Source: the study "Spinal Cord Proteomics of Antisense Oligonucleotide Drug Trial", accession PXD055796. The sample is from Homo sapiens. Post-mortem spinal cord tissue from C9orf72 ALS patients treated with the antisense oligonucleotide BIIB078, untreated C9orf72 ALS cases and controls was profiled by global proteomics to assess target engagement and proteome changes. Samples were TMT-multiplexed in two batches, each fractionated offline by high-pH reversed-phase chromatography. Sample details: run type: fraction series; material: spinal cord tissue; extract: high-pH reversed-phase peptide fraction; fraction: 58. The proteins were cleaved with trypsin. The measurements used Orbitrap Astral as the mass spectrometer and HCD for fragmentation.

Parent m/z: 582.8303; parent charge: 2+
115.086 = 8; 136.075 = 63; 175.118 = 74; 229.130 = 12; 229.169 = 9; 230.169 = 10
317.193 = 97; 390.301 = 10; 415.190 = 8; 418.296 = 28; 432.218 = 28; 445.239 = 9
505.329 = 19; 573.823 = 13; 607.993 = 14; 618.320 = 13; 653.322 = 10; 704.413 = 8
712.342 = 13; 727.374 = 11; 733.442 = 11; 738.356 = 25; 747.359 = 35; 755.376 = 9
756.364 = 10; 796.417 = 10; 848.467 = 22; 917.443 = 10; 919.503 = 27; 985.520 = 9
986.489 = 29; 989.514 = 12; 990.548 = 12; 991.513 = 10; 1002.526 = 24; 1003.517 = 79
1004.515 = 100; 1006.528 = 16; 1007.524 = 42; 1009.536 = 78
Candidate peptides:
#1 [+304.2071]-LSVEDAAR (0.99)
Formula: C43[13C]7H86N12[15N]2O17 | Calculated monoisotopic mass: 1163.6471 Da | Error: -0.9 ppm | Cleavages seen: 6 of 7 | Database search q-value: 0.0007 | Measured neutral mass: 1163.646 Da | Specificity: one end was not made by the enzyme | Stretches of unproven order: V3-E4
Identified fragments: 175.118 y1, 229.130 y2-NH3, 317.193 y3, 390.301 a1, 415.190 y4-NH3, 418.296 b1, 432.218 y4, 505.329 b2, 573.823 parent-H2O²⁺, 733.442 b4, 747.359 y7, 848.467 b5, 919.503 b6, 990.548 b7